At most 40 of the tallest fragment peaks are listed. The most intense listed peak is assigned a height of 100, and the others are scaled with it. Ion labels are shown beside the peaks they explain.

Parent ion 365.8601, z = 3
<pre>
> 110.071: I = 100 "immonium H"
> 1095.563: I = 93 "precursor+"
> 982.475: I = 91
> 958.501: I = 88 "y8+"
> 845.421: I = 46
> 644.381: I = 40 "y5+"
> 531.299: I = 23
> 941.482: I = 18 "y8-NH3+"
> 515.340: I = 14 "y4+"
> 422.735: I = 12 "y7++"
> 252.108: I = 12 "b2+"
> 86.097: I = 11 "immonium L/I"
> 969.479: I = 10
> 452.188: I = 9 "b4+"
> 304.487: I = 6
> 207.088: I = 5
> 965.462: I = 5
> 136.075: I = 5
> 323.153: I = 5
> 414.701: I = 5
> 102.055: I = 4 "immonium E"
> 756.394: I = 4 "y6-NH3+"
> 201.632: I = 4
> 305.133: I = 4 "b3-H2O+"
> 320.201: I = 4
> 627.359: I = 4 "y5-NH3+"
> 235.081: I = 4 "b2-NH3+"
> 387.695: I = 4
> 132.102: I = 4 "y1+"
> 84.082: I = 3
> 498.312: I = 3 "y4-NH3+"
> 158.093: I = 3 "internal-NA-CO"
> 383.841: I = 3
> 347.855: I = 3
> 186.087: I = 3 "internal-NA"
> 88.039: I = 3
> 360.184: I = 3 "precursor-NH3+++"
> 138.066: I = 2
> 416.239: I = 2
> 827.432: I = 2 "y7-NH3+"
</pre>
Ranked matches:
- HNAEERRAL, confident
Calculated mass: 1094.5581 Da; Explained intensity: 66%; Backbone bonds with an ion: 5 of 8; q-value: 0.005; Protein match: mRNA decay activator protein ZFP36L1 (ZFP36L1, Q07352); Taxon: Homo sapiens; Measured neutral mass: 1094.558 Da

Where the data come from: Sample origin: Homo sapiens. Experimental condition: extract: MHC class I immunoprecipitated peptides. Protease treatment was omitted before the peptides were measured. The mass spectrometer used for acquisition was orbitrap.